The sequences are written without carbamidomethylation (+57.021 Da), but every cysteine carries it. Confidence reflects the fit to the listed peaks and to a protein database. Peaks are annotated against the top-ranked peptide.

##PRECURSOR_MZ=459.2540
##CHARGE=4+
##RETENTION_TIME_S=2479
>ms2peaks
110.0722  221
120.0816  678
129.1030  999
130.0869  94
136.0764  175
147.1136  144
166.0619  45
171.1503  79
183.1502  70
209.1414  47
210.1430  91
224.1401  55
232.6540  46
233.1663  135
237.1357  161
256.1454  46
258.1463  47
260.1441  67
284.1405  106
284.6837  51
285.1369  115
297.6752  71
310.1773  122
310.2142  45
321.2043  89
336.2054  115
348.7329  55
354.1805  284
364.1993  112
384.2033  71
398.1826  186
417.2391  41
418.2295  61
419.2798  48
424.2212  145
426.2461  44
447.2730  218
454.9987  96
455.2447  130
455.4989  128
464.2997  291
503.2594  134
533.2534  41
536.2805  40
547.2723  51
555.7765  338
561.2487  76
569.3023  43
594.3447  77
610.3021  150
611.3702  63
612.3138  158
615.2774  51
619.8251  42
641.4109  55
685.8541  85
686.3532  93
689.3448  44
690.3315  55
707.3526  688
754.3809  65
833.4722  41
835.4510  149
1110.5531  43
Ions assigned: 147.1136 = y(1), 310.1773 = y(2), 424.2212 = y(3), 610.3021 = y(4), 707.3526 = y(5), 354.1805 = y(5)^2, 835.4510 = y(6), 418.2295 = y(6)^2, 1110.5531 = y(9), 555.7765 = y(9)^2, 612.3138 = y(10)^2, 685.8541 = y(11)^2, 754.3809 = y(12)^2, 503.2594 = y(12)^3, 536.2805 = y(13)^3, 569.3023 = y(14)^3, 464.2997 = b(4), 232.6540 = b(4)^2, 611.3702 = b(5), 129.1030 = y(1)-H2O, 130.0869 = y(1)-NH3, 690.3315 = y(5)-NH3, 310.2142 = b(3)-NH3, 447.2730 = b(4)-NH3, 224.1401 = b(4)-NH3^2, 594.3447 = b(5)-NH3, 297.6752 = b(5)-NH3^2, 426.2461 = b(8)-NH3^2, 454.9987 = precursor-NH3^4, 209.1414 = int VH-CO, 237.1357 = int VH, 256.1454 = int PW-CO, 258.1463 = int LGS, 260.1441 = int MK, 284.1405 = int PW, 285.1369 = int HF, 336.2054 = int VVH, 384.2033 = int VHF, 398.1826 = int PWN, 455.2447 = int HFLG, 561.2487 = int PWNY, 110.0722 = imm H, 120.0816 = imm F, 136.0764 = imm Y, 686.3532 = y(11)^2+i
Putative IDs:
1. KVVHFLGSMKPWNYK: near certain, 99%
Molecular formula: C88H132N22O19S
Calculated monoisotopic mass: 1832.9760 Da
Backbone bonds with an ion: 12 of 14
Protein match: Glycogenin-2 (GYG2, O15488)
Residues whose order the peaks leave open: G7-M9

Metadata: Sample species: Homo sapiens. The technique used to fragment the peptides was HCD.